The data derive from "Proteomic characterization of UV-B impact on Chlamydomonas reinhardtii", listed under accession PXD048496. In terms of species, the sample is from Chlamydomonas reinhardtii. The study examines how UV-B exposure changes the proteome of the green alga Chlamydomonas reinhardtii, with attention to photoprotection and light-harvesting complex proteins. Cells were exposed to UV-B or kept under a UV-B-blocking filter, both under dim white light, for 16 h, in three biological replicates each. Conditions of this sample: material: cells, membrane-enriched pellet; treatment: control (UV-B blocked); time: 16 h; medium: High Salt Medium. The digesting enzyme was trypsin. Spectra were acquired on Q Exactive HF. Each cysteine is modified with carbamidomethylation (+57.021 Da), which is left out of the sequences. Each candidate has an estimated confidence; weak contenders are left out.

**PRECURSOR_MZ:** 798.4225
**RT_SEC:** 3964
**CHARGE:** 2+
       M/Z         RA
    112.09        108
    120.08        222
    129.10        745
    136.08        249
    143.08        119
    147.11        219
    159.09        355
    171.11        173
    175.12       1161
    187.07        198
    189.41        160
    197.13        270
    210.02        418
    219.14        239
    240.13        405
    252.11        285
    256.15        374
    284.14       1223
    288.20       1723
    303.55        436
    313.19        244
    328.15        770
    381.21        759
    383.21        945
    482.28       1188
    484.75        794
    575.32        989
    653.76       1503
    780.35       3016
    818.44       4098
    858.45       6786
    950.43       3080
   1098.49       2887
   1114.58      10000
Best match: VPWVQQPNIMDIR
P(correct): 0.99
PTMs: none
Theoretical neutral mass: 1594.8290 Da
Precursor mass error: +0.9 ppm
Matched intensity: 54%
Cleavages seen: 6 of 12
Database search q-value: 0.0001
Ions assigned:
ion	m/z
immonium R-17	112.09
immonium W	159.09
y1	175.12
b2	197.13
internal-PW-28	256.15
internal-PW	284.14
y2	288.20
b3	383.21
b4	482.28
y8-18^2	484.75
y7	858.45
y9	1114.58